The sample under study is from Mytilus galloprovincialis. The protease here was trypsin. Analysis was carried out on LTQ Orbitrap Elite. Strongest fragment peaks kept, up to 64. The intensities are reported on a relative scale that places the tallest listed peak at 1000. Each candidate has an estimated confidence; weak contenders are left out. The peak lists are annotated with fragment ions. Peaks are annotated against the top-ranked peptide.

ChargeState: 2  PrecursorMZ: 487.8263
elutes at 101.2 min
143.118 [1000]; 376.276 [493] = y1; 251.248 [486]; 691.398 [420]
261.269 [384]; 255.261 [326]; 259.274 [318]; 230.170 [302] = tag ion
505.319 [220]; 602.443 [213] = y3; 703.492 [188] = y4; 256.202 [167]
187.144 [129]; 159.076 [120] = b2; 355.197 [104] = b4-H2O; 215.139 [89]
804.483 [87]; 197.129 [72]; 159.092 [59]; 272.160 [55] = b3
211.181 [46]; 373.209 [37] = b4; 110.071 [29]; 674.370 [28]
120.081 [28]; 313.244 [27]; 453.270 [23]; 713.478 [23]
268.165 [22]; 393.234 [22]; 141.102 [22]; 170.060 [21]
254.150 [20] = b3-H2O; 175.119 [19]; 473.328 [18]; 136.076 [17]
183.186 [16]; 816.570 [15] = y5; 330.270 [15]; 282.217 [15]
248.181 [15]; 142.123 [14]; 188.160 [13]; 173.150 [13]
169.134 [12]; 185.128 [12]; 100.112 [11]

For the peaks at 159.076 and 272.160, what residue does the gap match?
Observed difference: 113.084. Matching residue: leucine or isoleucine (L/I). Residue mass: 113.084.

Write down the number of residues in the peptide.
Its length is 7 residues.

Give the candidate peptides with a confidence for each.
SALTILK(tmt) - 0.90

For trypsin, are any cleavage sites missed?
No site was missed.

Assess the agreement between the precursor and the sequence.
Theoretical m/z 487.8260; mass error +0.6 ppm.